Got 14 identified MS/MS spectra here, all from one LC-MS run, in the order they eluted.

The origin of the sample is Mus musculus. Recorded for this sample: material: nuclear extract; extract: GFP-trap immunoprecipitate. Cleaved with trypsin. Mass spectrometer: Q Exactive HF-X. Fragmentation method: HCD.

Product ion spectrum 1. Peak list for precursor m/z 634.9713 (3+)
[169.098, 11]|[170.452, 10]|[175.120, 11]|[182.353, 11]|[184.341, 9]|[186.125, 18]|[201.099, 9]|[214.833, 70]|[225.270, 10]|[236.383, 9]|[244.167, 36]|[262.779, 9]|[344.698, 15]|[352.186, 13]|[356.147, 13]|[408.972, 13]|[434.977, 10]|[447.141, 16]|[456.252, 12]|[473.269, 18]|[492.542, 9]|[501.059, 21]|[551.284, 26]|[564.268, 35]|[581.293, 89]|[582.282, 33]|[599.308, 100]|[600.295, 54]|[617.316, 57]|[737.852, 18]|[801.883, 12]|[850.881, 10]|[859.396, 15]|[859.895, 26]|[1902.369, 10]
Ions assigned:
- 169.098: b2-NH3
- 175.120: y1
- 186.125: b2
- 344.698: y5(2+)
- 600.295: y10(2+)
- 737.852: y13(2+)
- 801.883: y14(2+)
- 850.881: y15-NH3(2+)
- 859.396: y15(2+)
- 859.895: y15(2+) iso1
Best match: GKDQTSSHTSADDKNRR [probable, 90%]
Mods: none; Theoretical neutral mass: 1901.8940 Da; Intensity explained: 23%; From protein: Cytokine-like nuclear factor N-PAC (Glyr1, Q922P9)

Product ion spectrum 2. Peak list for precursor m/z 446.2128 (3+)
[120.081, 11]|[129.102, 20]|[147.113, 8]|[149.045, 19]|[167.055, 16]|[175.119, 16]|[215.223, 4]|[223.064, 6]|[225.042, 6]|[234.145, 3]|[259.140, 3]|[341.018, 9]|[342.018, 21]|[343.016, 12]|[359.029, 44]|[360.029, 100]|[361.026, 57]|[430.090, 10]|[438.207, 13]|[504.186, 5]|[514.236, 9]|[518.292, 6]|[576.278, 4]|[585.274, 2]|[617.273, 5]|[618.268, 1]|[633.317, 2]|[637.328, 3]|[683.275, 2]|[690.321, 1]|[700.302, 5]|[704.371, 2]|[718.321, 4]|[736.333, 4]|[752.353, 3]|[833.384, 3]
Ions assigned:
- 120.081: F immonium
- 129.102: y1-H2O
- 147.113: y1
- 514.236: b4
- 585.274: b5
- 637.328: y5
- 683.275: b6-NH3
- 700.302: b6
- 752.353: y6
Best match: NRQDADFNQTK [probable, 90%]
Mods: none; Theoretical neutral mass: 1335.6167 Da; Intensity explained: 14%; From protein: BCLAF1 and THRAP3 family member 3 (Bclaf3, A2AG58)

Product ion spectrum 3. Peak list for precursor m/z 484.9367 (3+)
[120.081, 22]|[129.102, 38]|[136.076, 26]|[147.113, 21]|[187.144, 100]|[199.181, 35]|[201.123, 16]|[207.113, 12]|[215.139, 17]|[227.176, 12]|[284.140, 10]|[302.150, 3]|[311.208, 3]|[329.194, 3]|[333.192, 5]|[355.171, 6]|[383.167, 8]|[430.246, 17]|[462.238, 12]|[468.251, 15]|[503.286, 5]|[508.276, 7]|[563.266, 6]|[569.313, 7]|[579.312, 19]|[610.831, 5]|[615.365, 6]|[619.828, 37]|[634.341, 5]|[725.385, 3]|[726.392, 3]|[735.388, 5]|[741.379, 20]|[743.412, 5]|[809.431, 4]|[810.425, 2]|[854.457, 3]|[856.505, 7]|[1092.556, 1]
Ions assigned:
- 129.102: y1-H2O
- 147.113: y1
- 187.144: a2
- 207.113: y3-NH3(2+)
- 215.139: b2
- 284.140: PW internal
- 333.192: y2
- 383.167: TSGH internal
- 430.246: y3
- 569.313: y10(2+)
- 610.831: y11-H2O(2+)
- 615.365: y5
- 726.392: y6-NH3
- 856.505: y7
Best match: TLTSGHLQGKPWK [secure, 99%]
Mods: none; Theoretical neutral mass: 1451.7885 Da; Intensity explained: 48%; From protein: Centrosomal protein of 41 kDa (Cep41, Q99NF3)

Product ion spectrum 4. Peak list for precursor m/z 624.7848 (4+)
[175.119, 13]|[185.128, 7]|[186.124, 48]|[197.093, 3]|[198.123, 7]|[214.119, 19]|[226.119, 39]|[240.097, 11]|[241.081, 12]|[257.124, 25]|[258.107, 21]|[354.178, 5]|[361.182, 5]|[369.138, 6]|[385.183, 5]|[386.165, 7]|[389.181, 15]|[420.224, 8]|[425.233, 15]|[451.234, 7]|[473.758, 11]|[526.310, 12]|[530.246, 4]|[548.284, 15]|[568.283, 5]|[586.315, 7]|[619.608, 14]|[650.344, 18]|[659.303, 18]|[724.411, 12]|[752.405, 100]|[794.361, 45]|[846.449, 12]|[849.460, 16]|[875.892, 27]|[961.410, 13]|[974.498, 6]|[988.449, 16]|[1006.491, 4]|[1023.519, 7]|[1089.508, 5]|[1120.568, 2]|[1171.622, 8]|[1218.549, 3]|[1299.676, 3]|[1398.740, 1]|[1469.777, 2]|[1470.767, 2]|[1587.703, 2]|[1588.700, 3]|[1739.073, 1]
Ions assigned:
- 175.119: y1
- 186.124: a2
- 197.093: b2-NH3
- 214.119: b2
- 361.182: y3
- 389.181: YPQ internal
- 659.303: y18(3+)
- 794.361: y15(2+)
- 875.892: y16(2+)
- 961.410: y9
- 988.449: y18(2+)
- 1089.508: y10
- 1218.549: y11
- 1587.703: y15
- 1588.700: y15 iso1
Best match: NVSGYPQYPSGQEKGDFGSHGER [probable, 90%]
Mods: none; Theoretical neutral mass: 2495.1102 Da; Intensity explained: 35%; From protein: Transcription factor 20 (Tcf20, Q9EPQ8)
Likely interfering peptide: LANRAPEPPPQQVAQQQ/3 at m/z 624.66, with b2 185.128, b5 526.310, b7 752.405, b8 849.460, y9 1023.519, y10 1120.568, b11 1171.622, b12 1299.676, b13 1398.740, b14 1469.777

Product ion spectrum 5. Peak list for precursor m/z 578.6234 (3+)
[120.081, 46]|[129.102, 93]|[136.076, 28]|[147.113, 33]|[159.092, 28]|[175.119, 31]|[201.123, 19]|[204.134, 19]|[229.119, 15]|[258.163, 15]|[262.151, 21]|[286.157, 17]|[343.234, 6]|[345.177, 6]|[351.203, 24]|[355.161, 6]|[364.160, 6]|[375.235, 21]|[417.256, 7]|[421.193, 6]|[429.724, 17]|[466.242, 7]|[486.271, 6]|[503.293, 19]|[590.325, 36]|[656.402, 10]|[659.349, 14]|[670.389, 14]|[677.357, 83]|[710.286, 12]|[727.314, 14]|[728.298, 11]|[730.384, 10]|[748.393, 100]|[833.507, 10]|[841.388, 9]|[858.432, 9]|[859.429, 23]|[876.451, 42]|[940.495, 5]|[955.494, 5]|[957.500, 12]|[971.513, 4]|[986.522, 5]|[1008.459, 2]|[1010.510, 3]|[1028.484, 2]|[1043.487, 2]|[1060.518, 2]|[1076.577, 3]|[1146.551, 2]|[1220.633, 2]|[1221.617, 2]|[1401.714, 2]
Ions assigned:
- 159.092: W immonium
- 175.119: y1
- 201.123: SL internal
- 258.163: a2
- 262.151: y2
- 286.157: b2
- 345.177: GSSL internal
- 375.235: y3
- 429.724: y8-H2O(2+)
- 486.271: y4-NH3
- 503.293: y4
- 590.325: y5
- 659.349: y6-H2O
- 677.357: y6
- 727.314: b7-H2O
- 728.298: b7-NH3
- 730.384: y7-H2O
- 748.393: y7
- 841.388: b8-NH3
- 859.429: y8-NH3
- 876.451: y8
- 1076.577: y10
Best match: VWNNGSSLQASSQLSR [secure, 99%]
Mods: none; Theoretical neutral mass: 1732.8493 Da; Intensity explained: 58%; From protein: Transcriptional repressor p66 alpha (Gatad2a, Q8CHY6)

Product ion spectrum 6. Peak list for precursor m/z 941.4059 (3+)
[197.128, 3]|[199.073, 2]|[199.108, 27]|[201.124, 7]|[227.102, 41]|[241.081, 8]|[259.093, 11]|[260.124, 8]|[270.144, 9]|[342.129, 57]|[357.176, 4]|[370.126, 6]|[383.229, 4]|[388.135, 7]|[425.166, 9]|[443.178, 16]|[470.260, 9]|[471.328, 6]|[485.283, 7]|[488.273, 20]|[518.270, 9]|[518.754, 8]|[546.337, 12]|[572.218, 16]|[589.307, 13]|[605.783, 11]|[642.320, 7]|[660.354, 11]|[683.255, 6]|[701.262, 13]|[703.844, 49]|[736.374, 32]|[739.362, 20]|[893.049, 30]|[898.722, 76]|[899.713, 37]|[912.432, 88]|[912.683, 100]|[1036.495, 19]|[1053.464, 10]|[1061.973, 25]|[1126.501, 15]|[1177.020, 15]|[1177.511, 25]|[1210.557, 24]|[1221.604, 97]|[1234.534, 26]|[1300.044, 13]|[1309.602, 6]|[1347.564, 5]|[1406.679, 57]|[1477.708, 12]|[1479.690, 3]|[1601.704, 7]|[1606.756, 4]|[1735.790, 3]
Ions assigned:
- 342.129: PED internal
- 370.126: EEE-H2O internal
- 388.135: EEE internal
- 443.178: PEDT internal
- 518.270: y4
- 518.754: y8(2+)
- 572.218: PEDTE internal
- 589.307: y5
- 605.783: y10(2+)
- 701.262: PEDTEE internal
- 703.844: y12(2+)
- 736.374: y6
- 739.362: y13(2+)
- 898.722: y23(3+)
- 1036.495: y8
- 1053.464: y18-NH3(2+)
- 1061.973: y18(2+)
- 1126.501: y19(2+)
- 1177.020: y20(2+)
- 1210.557: y10
- 1234.534: y21(2+)
- 1347.564: y23(2+)
- 1406.679: y12
- 1477.708: y13
- 1606.756: y14
- 1735.790: y15
Best match: GAPEDTEEEEEEAPVSSHYFANQTR [secure, 99%]
Mods: none; Theoretical neutral mass: 2821.1951 Da; Intensity explained: 47%; From protein: RecQ-like DNA helicase BLM (Blm, O88700)

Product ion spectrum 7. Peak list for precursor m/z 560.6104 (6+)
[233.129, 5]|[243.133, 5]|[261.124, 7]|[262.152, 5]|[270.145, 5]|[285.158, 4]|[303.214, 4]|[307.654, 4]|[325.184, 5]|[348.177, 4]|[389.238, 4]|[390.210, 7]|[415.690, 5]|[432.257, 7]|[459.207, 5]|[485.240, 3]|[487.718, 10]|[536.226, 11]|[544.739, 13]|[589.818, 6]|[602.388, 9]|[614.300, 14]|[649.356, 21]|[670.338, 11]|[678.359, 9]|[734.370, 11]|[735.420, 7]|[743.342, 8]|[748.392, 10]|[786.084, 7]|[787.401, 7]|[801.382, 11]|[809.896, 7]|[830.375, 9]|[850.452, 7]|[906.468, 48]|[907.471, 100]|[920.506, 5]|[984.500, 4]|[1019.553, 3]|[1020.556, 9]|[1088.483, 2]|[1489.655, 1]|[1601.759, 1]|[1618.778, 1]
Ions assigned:
- 262.152: y2
- 285.158: LNG internal
- 307.654: y5(2+)
- 390.210: y3
- 415.690: y7(2+)
- 459.207: y8(2+)
- 487.718: y9(2+)
- 536.226: y10-NH3(2+)
- 544.739: y10(2+)
- 614.300: y5
- 743.342: y6
- 801.382: b16(2+)
- 830.375: y7
- 1601.759: b16
Best match: AEEGKSPFRDAAGDGIKVESLLNGSSESHQSR [probable, 90%]
Mods: none; Theoretical neutral mass: 3357.6185 Da; Intensity explained: 24%

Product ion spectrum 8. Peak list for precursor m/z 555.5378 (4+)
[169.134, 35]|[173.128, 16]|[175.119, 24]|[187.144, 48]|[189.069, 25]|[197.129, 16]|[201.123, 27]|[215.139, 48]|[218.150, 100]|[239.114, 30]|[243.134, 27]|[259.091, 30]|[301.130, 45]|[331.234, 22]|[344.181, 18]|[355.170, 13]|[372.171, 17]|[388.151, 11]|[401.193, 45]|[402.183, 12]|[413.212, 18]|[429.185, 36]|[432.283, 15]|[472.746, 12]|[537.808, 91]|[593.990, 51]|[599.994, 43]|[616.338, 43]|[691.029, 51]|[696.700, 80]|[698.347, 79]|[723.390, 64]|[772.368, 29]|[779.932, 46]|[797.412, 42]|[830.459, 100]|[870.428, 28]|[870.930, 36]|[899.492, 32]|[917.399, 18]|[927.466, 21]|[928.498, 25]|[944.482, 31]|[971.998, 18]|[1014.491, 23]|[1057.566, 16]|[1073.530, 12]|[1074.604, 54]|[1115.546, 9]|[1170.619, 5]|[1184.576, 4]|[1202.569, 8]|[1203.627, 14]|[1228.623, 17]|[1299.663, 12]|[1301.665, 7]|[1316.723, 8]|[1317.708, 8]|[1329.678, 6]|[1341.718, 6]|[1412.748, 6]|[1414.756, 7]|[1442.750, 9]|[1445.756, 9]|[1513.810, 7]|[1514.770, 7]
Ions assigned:
- 189.069: b2
- 201.123: y2-NH3
- 218.150: y2
- 331.234: y3
- 344.181: TIE internal
- 429.185: GAYH internal
- 432.283: y4
- 537.808: y9(2+)
- 696.700: y18(3+)
- 723.390: y12(2+)
- 779.932: y13(2+)
- 830.459: y14(2+)
- 971.998: y16-NH3(2+)
- 1074.604: y9
- 1316.723: y11
Best match: MGAYHTIELEPNRQFTLAK [secure, 99%]
Mods: none; Theoretical neutral mass: 2218.1205 Da; Intensity explained: 38%; From protein: Protein pelota homolog (Pelo, Q80X73)

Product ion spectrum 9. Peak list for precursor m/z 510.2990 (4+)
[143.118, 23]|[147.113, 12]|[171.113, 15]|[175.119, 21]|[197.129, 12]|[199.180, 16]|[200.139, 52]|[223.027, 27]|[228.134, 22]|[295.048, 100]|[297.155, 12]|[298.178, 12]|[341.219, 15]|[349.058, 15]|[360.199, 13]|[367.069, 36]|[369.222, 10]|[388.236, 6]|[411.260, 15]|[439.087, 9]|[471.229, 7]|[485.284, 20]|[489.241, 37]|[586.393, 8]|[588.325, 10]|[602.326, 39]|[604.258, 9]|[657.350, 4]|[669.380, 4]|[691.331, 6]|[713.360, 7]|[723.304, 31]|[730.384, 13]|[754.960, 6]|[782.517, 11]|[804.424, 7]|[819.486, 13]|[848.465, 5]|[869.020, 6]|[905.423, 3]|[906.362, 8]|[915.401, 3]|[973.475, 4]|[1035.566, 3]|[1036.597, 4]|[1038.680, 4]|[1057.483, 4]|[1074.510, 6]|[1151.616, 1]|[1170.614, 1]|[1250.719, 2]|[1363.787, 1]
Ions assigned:
- 147.113: y1
- 586.393: y5
- 754.960: y14(2+)
- 782.517: y7
- 819.486: y15(2+)
- 869.020: y16(2+)
- 1038.680: y10
Best match: MGLVEDLNKGAKPVVVLQK [probable, 90%]
Mods: none; Theoretical neutral mass: 2037.1656 Da; Intensity explained: 8%; From protein: Nipped-B-like protein (Nipbl, Q6KCD5)
Likely interfering peptide: NILLTNEQLENAR/3 at m/z 509.94, with y1 175.119, b2 228.134, b3 341.219, y3 360.199, y4 489.241, y5 602.326, y6 730.384, y8 973.475

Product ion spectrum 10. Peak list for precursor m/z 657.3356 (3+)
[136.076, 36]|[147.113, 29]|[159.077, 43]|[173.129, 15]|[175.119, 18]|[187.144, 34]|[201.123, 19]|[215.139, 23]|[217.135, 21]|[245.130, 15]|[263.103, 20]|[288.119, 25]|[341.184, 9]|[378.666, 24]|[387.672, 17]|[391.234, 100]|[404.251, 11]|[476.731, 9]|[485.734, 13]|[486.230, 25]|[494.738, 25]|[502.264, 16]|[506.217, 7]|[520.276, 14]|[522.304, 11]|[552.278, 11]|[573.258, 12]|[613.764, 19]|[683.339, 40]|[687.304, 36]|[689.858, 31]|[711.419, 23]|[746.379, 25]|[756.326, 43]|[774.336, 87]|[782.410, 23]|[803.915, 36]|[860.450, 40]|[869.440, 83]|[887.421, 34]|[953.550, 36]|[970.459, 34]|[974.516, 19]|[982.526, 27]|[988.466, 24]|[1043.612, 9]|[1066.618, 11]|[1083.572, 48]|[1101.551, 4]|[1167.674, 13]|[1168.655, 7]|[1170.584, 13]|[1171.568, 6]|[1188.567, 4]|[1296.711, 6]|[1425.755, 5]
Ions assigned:
- 136.076: Y immonium
- 147.113: y1
- 173.129: SI-CO internal
- 187.144: IT-CO internal
- 201.123: SI internal
- 215.139: IT internal
- 217.135: PF-CO internal
- 245.130: PF internal
- 288.119: AES internal
- 378.666: b7-H2O(2+)
- 387.672: b7(2+)
- 391.234: y3
- 485.734: b9-H2O(2+)
- 486.230: b4
- 494.738: b9(2+)
- 502.264: y4-H2O
- 520.276: y4
- 573.258: b5
- 683.339: y5
- 687.304: b6
- 756.326: b7-H2O
- 774.336: b7
- 782.410: y6
- 869.440: y7
- 887.421: b8
- 970.459: b9-H2O
- 982.526: y8
- 988.466: b9
- 1083.572: y9
- 1101.551: b10
- 1170.584: b11-H2O
- 1171.568: b11-NH3
Best match: REAESNSITLSVYEPFK [secure, 99%]
Mods: none; Theoretical neutral mass: 1968.9793 Da; Intensity explained: 70%

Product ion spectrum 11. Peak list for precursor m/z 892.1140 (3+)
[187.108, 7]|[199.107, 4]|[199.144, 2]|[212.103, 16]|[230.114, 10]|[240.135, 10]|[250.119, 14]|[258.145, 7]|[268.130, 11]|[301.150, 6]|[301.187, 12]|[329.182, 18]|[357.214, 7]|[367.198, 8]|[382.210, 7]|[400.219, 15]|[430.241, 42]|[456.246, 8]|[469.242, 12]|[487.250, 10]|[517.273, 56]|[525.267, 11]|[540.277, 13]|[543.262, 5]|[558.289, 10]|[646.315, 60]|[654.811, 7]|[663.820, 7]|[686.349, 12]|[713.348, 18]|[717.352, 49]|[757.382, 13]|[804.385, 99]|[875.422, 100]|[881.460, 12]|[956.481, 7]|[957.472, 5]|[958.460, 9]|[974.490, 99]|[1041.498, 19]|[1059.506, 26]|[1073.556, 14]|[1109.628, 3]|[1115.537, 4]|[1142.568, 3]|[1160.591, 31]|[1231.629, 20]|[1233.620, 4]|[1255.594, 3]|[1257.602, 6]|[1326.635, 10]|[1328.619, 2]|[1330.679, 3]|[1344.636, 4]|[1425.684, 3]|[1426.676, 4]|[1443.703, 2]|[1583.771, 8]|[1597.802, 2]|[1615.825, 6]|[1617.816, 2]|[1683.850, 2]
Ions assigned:
- 187.108: SV internal
- 199.107: TP internal
- 199.144: VV internal
- 212.103: b3-H2O
- 230.114: b3
- 240.135: VAS-H2O internal
- 258.145: VAS internal
- 301.187: a4
- 329.182: b4
- 357.214: VASV internal
- 382.210: b5-H2O
- 400.219: b5
- 430.241: y4
- 456.246: PTSVA internal
- 469.242: b6-H2O
- 487.250: b6
- 517.273: y5
- 540.277: b7-H2O
- 558.289: b7
- 646.315: y6
- 686.349: b8
- 717.352: y7
- 757.382: b9
- 804.385: y8
- 875.422: y9
- 956.481: y10-H2O
- 957.472: y10-NH3
- 958.460: b11
- 974.490: y10
- 1041.498: b12-H2O
- 1059.506: b12
- 1073.556: y11
- 1160.591: y12
- 1231.629: y13
- 1257.602: b14
- 1326.635: b15-H2O
- 1344.636: b15
- 1425.684: b16-H2O
- 1426.676: b16-NH3
- 1443.703: b16
- 1583.771: b18-H2O
- 1615.825: y17
Best match: GTAVASAQANSTPTSVASVVASAESPASR [secure, 99%]
Mods: none; Theoretical neutral mass: 2673.3206 Da; Intensity explained: 87%; From protein: Transcriptional repressor p66 alpha (Gatad2a, Q8CHY6)

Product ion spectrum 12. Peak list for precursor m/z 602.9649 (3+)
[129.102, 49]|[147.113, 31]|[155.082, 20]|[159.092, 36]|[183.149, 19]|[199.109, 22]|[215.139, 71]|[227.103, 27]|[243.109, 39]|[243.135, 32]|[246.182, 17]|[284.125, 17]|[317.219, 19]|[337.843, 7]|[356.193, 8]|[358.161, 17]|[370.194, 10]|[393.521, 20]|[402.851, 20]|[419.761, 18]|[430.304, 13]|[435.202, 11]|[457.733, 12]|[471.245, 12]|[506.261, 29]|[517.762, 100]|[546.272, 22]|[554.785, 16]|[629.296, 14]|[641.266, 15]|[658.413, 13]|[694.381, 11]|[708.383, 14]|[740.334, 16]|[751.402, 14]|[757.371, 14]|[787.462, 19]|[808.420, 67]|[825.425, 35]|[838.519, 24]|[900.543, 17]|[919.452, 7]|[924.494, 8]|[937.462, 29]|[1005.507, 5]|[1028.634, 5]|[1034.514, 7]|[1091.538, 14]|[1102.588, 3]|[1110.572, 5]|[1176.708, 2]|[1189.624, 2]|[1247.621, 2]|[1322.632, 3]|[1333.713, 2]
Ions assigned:
- 159.092: W immonium
- 215.139: a2
- 243.109: y2
- 243.135: b2
- 356.193: y3
- 825.425: y7
- 924.494: y8
- 1110.572: y9
- 1247.621: y10
Best match: LETDTHWVPVSWLHS [secure, 99%]
Mods: none; Theoretical neutral mass: 1805.8737 Da; Intensity explained: 22%; From protein: MAGUK p55 subfamily member 7 (Mpp7, Q8BVD5)

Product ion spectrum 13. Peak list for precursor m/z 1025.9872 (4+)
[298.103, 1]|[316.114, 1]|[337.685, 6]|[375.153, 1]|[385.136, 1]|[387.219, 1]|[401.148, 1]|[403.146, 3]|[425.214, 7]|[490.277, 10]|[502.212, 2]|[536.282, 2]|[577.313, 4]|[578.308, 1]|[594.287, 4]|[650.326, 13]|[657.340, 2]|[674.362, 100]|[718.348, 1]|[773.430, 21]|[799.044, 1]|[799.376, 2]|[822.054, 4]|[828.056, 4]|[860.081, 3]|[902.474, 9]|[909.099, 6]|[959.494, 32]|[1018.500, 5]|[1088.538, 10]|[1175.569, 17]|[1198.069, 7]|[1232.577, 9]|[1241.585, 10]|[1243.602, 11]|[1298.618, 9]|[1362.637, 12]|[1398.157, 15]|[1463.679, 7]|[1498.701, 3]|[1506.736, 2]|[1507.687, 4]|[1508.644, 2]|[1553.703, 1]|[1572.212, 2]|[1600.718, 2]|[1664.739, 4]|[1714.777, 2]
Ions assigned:
- 298.103: EGE-H2O internal
- 316.114: EGE internal
- 337.685: y6(2+)
- 375.153: ETSG internal
- 387.219: y7(2+)
- 403.146: SEGE internal
- 425.214: b4
- 490.277: y4
- 536.282: b10(2+)
- 577.313: y5
- 594.287: PPNLGD internal
- 650.326: b6
- 657.340: y6-NH3
- 674.362: y6
- 773.430: y7
- 799.044: b23(3+)
- 799.376: b23(3+) iso1
- 828.056: b24(3+)
- 902.474: y8
- 959.494: y9
- 1088.538: y10
- 1175.569: y11
- 1198.069: b23(2+)
- 1232.577: b24-H2O(2+)
- 1241.585: b24(2+)
- 1243.602: b12
- 1362.637: b26(2+)
- 1398.157: b27(2+)
- 1463.679: b28(2+)
- 1664.739: b32(2+)
Best match: LSHSPQPPNLGDPVEHLSETSGDSLEAMSEGEVPSPFAR [probable, 90%]
Mods: none; Theoretical neutral mass: 4099.9069 Da; Intensity explained: 87%

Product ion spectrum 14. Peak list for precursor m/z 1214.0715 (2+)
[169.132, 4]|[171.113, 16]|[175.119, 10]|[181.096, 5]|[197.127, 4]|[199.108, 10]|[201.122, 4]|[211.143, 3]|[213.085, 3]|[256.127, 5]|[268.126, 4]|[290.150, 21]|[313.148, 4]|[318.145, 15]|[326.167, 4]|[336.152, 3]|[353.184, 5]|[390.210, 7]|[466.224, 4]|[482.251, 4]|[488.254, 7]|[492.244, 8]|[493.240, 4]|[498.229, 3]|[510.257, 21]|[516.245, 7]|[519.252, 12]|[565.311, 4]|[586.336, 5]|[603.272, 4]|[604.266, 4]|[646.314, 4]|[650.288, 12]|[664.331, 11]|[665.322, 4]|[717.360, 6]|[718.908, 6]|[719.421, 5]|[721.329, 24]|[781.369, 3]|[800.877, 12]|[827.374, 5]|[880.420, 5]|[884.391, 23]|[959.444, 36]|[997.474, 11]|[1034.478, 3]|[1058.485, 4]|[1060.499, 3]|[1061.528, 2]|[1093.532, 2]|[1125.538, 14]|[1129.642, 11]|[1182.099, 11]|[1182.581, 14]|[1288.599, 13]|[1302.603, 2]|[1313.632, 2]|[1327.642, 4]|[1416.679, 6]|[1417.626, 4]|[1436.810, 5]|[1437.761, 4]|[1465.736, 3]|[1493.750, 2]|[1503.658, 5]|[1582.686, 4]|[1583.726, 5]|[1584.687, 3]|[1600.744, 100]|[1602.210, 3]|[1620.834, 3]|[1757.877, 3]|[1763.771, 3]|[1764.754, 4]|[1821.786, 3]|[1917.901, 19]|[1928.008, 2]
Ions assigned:
- 171.113: PT-CO internal
- 175.119: y1
- 181.096: PT-H2O internal
- 197.127: a2
- 199.108: PT internal
- 201.122: LS internal
- 318.145: PGY internal
- 353.184: PTPG internal
- 390.210: y3
- 492.244: b5-H2O
- 510.257: b5
- 516.245: PTPGY internal
- 519.252: y4
- 646.314: b7-H2O
- 650.288: y5
- 664.331: b7
- 717.360: PSQYQL internal
- 721.329: y6
- 800.877: y13(2+)
- 884.391: y7
- 959.444: y16(2+)
- 997.474: y8
- 1058.485: y18(2+)
- 1125.538: y9
- 1288.599: y10
- 1302.603: b12
- 1583.726: y13-NH3
- 1600.744: y13
- 1917.901: y16
Best match: (pyro)-QLSPTPGYPSQYQLYAMENTR [secure, 99%]
Mods: cyclisation to pyroglutamate on the N-terminus; Theoretical neutral mass: 2426.1213 Da; Intensity explained: 65%; From protein: Nuclear receptor corepressor 1 (Ncor1, Q60974)